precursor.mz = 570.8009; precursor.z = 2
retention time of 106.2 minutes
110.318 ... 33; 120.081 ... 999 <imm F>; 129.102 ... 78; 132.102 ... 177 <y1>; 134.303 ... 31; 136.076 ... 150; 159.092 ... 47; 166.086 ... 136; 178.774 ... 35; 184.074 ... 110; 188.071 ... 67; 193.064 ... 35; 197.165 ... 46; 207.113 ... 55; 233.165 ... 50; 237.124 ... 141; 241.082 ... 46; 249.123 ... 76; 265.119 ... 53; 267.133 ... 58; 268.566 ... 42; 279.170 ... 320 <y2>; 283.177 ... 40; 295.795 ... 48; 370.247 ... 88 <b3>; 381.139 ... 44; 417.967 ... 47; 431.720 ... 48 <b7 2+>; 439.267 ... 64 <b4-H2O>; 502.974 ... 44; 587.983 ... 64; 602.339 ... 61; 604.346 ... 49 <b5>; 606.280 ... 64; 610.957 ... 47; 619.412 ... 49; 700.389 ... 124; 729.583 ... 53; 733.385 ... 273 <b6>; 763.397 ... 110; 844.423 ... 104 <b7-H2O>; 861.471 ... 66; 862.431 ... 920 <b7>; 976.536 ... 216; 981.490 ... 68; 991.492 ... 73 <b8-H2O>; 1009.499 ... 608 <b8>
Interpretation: KQLSFEEFI (confidence 95%)
Chemical formula: C54H81N11O16; Explained intensity: 60%; Protein: Protein S100-A9 (S100A9, P06702); Taxon: Homo sapiens; Measured neutral mass: 1139.587 Da; Residues whose order the peaks leave open: K1-L3, S4-F5

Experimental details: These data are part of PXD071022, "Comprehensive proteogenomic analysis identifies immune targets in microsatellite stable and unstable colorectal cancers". Taxonomy: Homo sapiens. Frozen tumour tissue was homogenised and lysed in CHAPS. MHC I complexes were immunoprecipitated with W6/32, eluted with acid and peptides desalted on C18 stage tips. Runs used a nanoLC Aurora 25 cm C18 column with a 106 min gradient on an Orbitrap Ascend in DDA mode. Sample details: material: primary tumor tissue (colon); clinical group: mucinous adenocarcinoma; extract: HLA class I peptides (W6/32 immunoprecipitation). Protease treatment was omitted before the peptides were measured. Instrument used: Orbitrap Ascend.